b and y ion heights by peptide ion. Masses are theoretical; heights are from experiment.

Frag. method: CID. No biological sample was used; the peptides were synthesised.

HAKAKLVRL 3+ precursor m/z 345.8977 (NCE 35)
132.102 <0.9> y1,
169.103 <0.3> b3^2,
194.139 <0.5> y3^2,
204.621 <1.0> b4^2,
209.103 <19.8> b2,
250.681 <5.2> y4^2,
268.669 <100.0> b5^2,
288.203 <7.8> y2,
314.729 <6.8> y5^2,
325.211 <24.0> b6^2,
337.198 <7.3> b3,
350.247 <0.9> y6^2,
374.745 <3.5> b7^2,
387.271 <54.3> y3,
408.235 <3.6> b4,
414.295 <14.8> y7^2,
449.813 <44.5> y8^2,
500.355 <74.6> y4,
536.330 <3.1> b5,
628.450 <3.1> y5,
649.414 <0.1> b6,
699.488 <4.0> y6,
748.483 <0.1> b7

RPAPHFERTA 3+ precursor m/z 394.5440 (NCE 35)
174.106 <0.6> y3^2,
191.103 <1.3> y2,
211.629 <2.2> b4^2,
238.627 <0.1> y4^2,
254.161 <18.8> b2,
280.159 <73.9> b5^2,
312.161 <15.3> y5^2,
325.198 <26.8> b3,
347.204 <8.6> y3,
353.693 <10.8> b6^2,
380.690 <11.6> y6^2,
418.214 <5.6> b7^2,
422.251 <39.7> b4,
429.217 <13.0> y7^2,
464.735 <3.5> y8^2,
476.246 <40.7> y4,
496.265 <1.2> b8^2,
513.262 <13.2> y9^2,
546.789 <1.3> b9^2,
559.310 <22.7> b5,
623.315 <100.0> y5,
706.378 <0.2> b6,
760.374 <5.4> y6,
835.421 <0.1> b7,
857.426 <3.1> y7,
928.464 <0.3> y8,
1025.516 <0.4> y9

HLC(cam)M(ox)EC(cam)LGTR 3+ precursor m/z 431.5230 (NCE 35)
126.079 <0.2> b2^2,
167.098 <1.7> y3^2,
175.119 <14.0> y1,
206.094 <0.7> b3^2,
223.640 <7.4> y4^2,
251.150 <5.8> b2,
276.167 <10.2> y2,
303.655 <14.0> y5^2,
333.188 <100.0> y3,
344.133 <38.7> b5^2,
368.176 <5.5> y6^2,
411.181 <26.9> b3,
424.148 <36.4> b6^2,
446.272 <51.8> y4,
480.690 <32.4> b7^2,
509.201 <11.5> b8^2,
521.709 <4.5> y8^2,
558.216 <11.1> b4,
559.725 <9.2> b9^2,
578.251 <11.5> y9^2,
606.303 <16.7> y5,
687.259 <11.0> b5,
735.345 <2.0> y6,
847.290 <17.8> b6,
882.381 <0.2> y7,
960.374 <0.4> b7

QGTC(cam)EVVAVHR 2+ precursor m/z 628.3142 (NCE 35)
175.119 <0.2> y1,
186.087 <2.5> b2,
287.135 <4.7> b3,
291.180 <2.7> y5^2,
312.178 <77.6> y2,
340.714 <3.9> y6^2,
405.235 <1.6> y7^2,
411.246 <46.4> y3,
447.166 <6.3> b4,
482.283 <100.0> y4,
485.250 <8.6> y8^2,
535.774 <22.0> y9^2,
541.258 <9.0> b10^2,
576.208 <15.4> b5,
581.352 <75.9> y5,
675.277 <14.0> b6,
680.420 <46.7> y6,
774.345 <16.5> b7,
809.463 <13.1> y7,
845.382 <13.9> b8,
944.451 <22.5> b9,
969.493 <14.5> y8,
1070.541 <3.6> y9,
1081.510 <12.4> b10,
1127.563 <4.0> y10

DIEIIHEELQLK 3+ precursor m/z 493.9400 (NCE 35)
147.113 <6.5> y1,
229.118 <19.4> b2,
251.173 <2.1> y4^2,
260.197 <6.0> y2,
358.161 <9.4> b3,
361.198 <3.3> b6^2,
380.216 <5.6> y6^2,
388.255 <2.8> y3,
448.745 <12.2> y7^2,
490.240 <0.1> b8^2,
501.340 <12.2> y4,
505.287 <9.0> y8^2,
561.830 <16.2> y9^2,
584.329 <4.8> b5,
626.351 <100.0> y10^2,
630.382 <9.6> y5,
667.354 <6.0> b11^2,
682.893 <3.7> y11^2,
721.388 <0.7> b6,
759.425 <10.1> y6,
850.430 <0.3> b7,
896.484 <0.4> y7,
979.473 <0.1> b8,
1009.568 <0.1> y8,
1092.557 <0.1> b9,
1220.616 <0.1> b10

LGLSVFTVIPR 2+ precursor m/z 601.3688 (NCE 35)
171.113 <0.2> b2,
175.119 <2.2> y1,
272.172 <47.1> y2,
284.197 <4.7> b3,
293.190 <0.1> y5^2,
366.724 <1.3> y6^2,
371.229 <5.9> b4,
385.256 <56.8> y3,
416.258 <0.2> y7^2,
459.774 <0.4> y8^2,
470.297 <25.1> b5,
484.324 <20.3> y4,
516.316 <9.2> y9^2,
544.827 <0.6> y10^2,
585.372 <32.2> y5,
617.366 <5.7> b6,
718.413 <4.2> b7,
732.440 <100.0> y6,
817.482 <17.7> b8,
831.509 <16.7> y7,
918.541 <20.6> y8,
930.566 <20.6> b9,
1027.619 <1.0> b10,
1031.625 <0.9> y9,
1088.646 <1.7> y10

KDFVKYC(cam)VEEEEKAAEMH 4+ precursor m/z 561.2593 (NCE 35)
156.077 <0.2> y1,
196.102 <0.9> b3^2,
206.792 <0.9> b5^3,
229.448 <2.3> y6^3,
244.102 <6.4> y4^2,
244.129 <6.4> b2,
261.146 <1.5> b6^3,
272.462 <5.1> y7^3,
279.621 <4.2> y5^2,
287.117 <52.0> y2,
314.490 <0.9> b7^3,
315.476 <0.6> y8^3,
343.668 <12.4> y6^2,
347.513 <1.5> b8^3,
358.490 <2.8> y9^3,
390.527 <6.2> b9^3,
391.198 <9.2> b3,
391.216 <9.2> b6^2,
401.505 <2.7> y10^3,
408.189 <62.9> y7^2,
416.160 <14.1> y3,
471.231 <4.7> b7^2,
472.711 <15.8> y8^2,
476.555 <5.1> b11^3,
487.197 <32.5> y4,
490.266 <20.8> b4,
519.569 <2.4> b12^3,
520.765 <10.2> b8^2,
537.232 <15.9> y9^2,
542.225 <46.1> y13^3,
584.924 <28.9> y14^3,
585.287 <28.9> b9^2,
585.947 <13.6> b14^3,
601.753 <16.6> y10^2,
609.626 <10.9> b15^3,
617.947 <54.7> y15^3,
618.361 <54.7> b5,
649.808 <9.2> b10^2,
651.288 <35.7> y11^2,
652.640 <77.1> b16^3,
666.969 <100.0> y16^3,
686.329 <12.3> y6,
696.320 <49.5> b17^3,
714.329 <59.6> b11^2,
731.303 <35.9> y12^2,
778.851 <46.7> b12^2,
781.424 <4.4> b6,
812.835 <52.0> y13^2,
815.372 <6.6> y7,
842.898 <16.9> b13^2,
876.882 <24.4> y14^2,
878.417 <9.8> b14^2,
913.935 <6.8> b15^2,
926.416 <11.1> y15^2,
941.455 <5.3> b7,
944.414 <5.0> y8,
978.456 <14.1> b16^2,
999.950 <1.3> y16^2,
1040.523 <3.6> b8,
1057.464 <0.5> y17^2,
1073.457 <2.0> y9,
1169.566 <1.3> b9,
1202.499 <1.7> y10,
1298.609 <0.2> b10,
1301.568 <1.3> y11,
1427.651 <0.3> b11,
1556.694 <0.6> b12

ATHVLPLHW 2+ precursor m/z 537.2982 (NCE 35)
173.092 <0.8> b2,
205.097 <16.6> y1,
205.113 <16.6> b4^2,
310.151 <20.0> b3,
310.182 <20.0> b6^2,
333.192 <39.2> y5^2,
342.156 <10.5> y2,
366.724 <1.3> b7^2,
409.219 <30.0> b4,
435.253 <42.9> b8^2,
451.256 <100.0> y7^2,
455.240 <2.8> y3,
501.780 <31.7> y8^2,
522.303 <30.6> b5,
552.293 <24.9> y4,
619.356 <1.4> b6,
665.377 <40.0> y5,
732.440 <15.8> b7,
764.445 <22.4> y6,
869.499 <18.6> b8,
901.504 <5.1> y7